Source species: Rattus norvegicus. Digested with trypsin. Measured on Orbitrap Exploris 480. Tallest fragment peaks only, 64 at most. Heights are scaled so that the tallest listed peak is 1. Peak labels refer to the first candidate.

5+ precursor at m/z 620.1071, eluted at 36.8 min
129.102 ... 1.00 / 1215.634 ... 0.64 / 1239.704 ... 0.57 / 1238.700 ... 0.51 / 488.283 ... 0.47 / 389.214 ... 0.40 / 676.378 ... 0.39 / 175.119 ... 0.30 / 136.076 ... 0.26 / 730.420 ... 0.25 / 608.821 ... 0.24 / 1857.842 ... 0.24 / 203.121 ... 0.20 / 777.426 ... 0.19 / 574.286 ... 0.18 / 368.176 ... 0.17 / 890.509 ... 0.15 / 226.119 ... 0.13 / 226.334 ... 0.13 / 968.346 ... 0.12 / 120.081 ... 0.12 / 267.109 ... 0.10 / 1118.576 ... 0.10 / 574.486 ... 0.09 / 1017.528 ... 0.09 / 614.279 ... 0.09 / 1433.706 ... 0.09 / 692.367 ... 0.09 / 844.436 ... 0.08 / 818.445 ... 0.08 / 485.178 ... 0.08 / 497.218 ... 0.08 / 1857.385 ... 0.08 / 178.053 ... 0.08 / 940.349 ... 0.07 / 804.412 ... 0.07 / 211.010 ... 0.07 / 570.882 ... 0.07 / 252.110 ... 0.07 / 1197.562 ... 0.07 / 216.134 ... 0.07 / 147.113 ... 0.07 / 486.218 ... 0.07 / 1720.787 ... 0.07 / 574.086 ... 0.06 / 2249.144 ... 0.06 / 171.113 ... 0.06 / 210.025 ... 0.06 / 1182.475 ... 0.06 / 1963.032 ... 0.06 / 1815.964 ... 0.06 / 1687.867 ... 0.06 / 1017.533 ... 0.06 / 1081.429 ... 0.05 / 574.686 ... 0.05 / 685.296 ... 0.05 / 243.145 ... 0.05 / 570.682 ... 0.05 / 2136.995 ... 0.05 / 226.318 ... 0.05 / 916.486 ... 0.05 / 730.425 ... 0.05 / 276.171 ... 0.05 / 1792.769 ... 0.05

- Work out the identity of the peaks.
  y11 1215.634
y4 488.283
y3 389.214
y1 175.119
imm. Y 136.076
y6 730.420
a2 203.121
y26(5+)+i 574.286
b3 368.176
imm. F 120.081
y10 1118.576
y26(5+)+2i 574.486
y26(2+) 1433.706
y16(2+) 844.436
b4 497.218
internal PTTAD 486.218
y26(5+) 574.086
y21 2249.144
y18 1963.032
y17 1815.964
y16 1687.867
y9 1017.533
y26(5+)+3i 574.686
b6 685.296
y8 916.486

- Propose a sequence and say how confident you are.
  - MVHETSYSAQFKGEASKPTTADNKVVDR: near certain, 99%